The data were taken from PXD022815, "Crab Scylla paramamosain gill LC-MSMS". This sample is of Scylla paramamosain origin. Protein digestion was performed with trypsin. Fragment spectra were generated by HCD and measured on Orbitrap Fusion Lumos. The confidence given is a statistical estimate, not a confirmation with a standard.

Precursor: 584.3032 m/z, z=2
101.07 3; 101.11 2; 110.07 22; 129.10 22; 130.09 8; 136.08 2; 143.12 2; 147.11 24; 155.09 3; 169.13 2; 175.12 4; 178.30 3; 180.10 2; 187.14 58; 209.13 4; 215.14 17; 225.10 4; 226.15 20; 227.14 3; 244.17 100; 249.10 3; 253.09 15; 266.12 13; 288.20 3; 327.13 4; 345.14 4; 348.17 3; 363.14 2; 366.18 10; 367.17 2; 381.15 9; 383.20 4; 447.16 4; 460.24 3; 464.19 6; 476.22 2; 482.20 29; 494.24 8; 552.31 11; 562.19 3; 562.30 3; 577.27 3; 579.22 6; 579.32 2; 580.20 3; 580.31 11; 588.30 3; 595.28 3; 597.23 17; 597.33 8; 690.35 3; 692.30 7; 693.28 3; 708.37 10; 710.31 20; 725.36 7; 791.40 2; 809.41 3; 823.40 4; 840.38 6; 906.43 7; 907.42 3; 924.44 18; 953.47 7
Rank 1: TLLDHQTDPK
Match confidence: 99%
Modifications: none; Theoretical neutral mass: 1166.5932 Da; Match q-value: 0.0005; Observed mass: 1166.592 Da; Residues whose order the peaks leave open: T1-L2
Peak assignments:
244.17  y2
187.14  a2
482.20  internal-DHQT
147.11  y1
110.07  imm H
129.10  y1-H2O
226.15  y2-H2O
924.44  b8
215.14  b2
253.09  internal-DH
266.12  internal-HQ
552.31  a5
580.31  b5
366.18  internal-LDH
708.37  b6
381.15  internal-DHQ
494.24  internal-LDHQ
130.09  y1-NH3
953.47  y8
725.36  y6
906.43  b8-H2O
840.38  y7
345.14  internal-QTD
225.10  internal-DH-CO
327.13  internal-QTD-H2O
101.07  imm Q
562.30  b5-H2O
809.41  b7
907.42  b8-NH3
588.30  y5
227.14  y2-NH3
460.24  y4
690.35  b6-H2O
101.11  imm K
791.40  b7-H2O
367.17  internal-HQT